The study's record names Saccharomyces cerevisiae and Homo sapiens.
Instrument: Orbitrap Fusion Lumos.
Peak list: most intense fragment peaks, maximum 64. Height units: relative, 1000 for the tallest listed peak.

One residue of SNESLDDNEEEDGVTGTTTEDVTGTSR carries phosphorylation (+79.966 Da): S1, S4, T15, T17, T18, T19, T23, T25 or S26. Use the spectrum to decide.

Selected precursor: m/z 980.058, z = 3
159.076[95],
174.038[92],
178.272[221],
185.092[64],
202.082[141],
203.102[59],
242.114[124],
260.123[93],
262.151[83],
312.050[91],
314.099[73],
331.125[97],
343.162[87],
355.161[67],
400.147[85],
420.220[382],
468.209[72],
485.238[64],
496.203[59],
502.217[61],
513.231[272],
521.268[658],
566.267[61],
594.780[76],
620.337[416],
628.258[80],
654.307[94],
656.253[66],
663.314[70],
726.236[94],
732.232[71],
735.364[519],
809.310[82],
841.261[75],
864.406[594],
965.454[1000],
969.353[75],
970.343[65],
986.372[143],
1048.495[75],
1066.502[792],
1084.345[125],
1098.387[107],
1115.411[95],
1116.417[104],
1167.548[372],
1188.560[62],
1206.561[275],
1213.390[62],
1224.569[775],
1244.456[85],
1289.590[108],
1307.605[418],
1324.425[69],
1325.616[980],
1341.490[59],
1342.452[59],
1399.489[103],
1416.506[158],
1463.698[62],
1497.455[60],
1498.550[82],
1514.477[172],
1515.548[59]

S4 is the modified position, so the peptide reads SNES[+79.9663]LDDNEEEDGVTGTTTEDVTGTSR. ion(s): b(2) at 202.082 and b(3) at 331.125 | fits: S4 | does not fit: S1. Placement on S4 fits b(9) at 1084.345, y(13) at 1325.616 and b(13) at 1514.477; placement on T15 does not. What is seen for y(11) at 1167.548, y(12) at 1224.569 and y(13) at 1325.616 fits S4 and does not fit T17.

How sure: 98%
Peak identities: 965.454 = y(9) | 1325.616 = y(13) | 1066.502 = y(10) | 1224.569 = y(12) | 521.268 = y(5) | 864.406 = y(8) | 735.364 = y(7) | 1307.605 = y(13)-18 | 620.337 = y(6) | 420.220 = y(4) | 1167.548 = y(11) | 1206.561 = y(12)-18 | 513.231 = b(5)-98 | 1514.477 = b(13) | 1416.506 = b(13)-98 | 986.372 = b(9)-98 | 202.082 = b(2) | 1084.345 = b(9) | 242.114 = internal TGT-18 | 1116.417 = b(10)-98+i | 331.125 = b(3) | 1115.411 = b(10)-98 | 159.076 = internal TG | 726.236 = b(6) | 654.307 = y(13)-18^2 | 260.123 = internal TGT | 1244.456 = b(11)-98 | 400.147 = b(4)-98 | 262.151 = y(2) | 628.258 = b(6)-98 | 841.261 = b(7) | 1048.495 = y(10)-18 | 314.099 = b(3)-17 | 663.314 = y(13)^2 | 1324.425 = b(11)-18 | 185.092 = internal TT-18 | 1213.390 = b(10) | 1463.698 = y(15)-18 | 1497.455 = b(13)-17 | 203.102 = internal TT